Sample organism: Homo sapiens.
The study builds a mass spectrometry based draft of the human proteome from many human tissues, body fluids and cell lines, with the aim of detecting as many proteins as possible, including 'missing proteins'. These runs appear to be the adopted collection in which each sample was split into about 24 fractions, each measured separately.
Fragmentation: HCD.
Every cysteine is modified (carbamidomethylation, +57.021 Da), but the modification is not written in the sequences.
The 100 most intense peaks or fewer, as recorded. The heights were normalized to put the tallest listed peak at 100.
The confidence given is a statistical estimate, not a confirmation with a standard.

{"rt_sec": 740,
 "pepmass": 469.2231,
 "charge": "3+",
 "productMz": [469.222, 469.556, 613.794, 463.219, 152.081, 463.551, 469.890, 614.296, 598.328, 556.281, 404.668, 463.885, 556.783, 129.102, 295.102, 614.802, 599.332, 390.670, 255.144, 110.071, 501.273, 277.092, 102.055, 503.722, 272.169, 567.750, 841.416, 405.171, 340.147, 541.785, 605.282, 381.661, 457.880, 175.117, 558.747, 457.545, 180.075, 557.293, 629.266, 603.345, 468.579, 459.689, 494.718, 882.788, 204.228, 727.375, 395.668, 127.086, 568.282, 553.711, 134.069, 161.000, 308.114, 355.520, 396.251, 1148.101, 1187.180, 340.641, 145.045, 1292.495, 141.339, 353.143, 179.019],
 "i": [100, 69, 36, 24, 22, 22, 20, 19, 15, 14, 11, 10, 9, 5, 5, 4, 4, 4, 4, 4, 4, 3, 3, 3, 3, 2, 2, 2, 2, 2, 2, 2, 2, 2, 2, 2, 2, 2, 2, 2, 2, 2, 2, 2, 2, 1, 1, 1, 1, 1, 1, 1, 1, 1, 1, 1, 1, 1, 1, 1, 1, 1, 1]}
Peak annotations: 175.117 y1, 272.169 y2, 501.273 y4, 598.328 y5, 727.375 y6, 841.416 y7, 556.281 y9++, 613.794 y10++, 180.075 b1, 295.102 b2, 340.147 b5++, 404.668 b6++, 503.722 b8++, 567.750 b9++, 255.144 y2-NH3, 605.282 y10-NH3++, 277.092 b2-H2O, 395.668 b6-H2O++, 494.718 b8-H2O++, 558.747 b9-H2O++, 152.081 a1, 463.219 precursor-H2O+++, 469.222 precursor+++, 102.055 imm E, 110.071 imm H, 405.171 b6++ 13C, 463.551 precursor-H2O+++ 13C, 463.885 precursor-H2O+++ 13C2, 469.556 precursor+++ 13C, 469.890 precursor+++ 13C2, 556.783 y9++ 13C, 599.332 y5 13C, 614.296 y10++ 13C, 614.802 y10++ 13C2
Matches:
#1 [Acetyl]-HDNRNEPTQPR [0.99]
Formula: C56H88N22O21
Calculated mass: 1404.6494 Da
Precursor mass error: -1.4 ppm
Share of listed intensity explained: 90%
Protein: PDZ and LIM domain protein 3 (PDLIM3, Q53GG5)
Protein positions: 238-248
Species: Homo sapiens
Measured neutral mass: 1404.647 Da
Order not fixed by the main ion series: N3-R4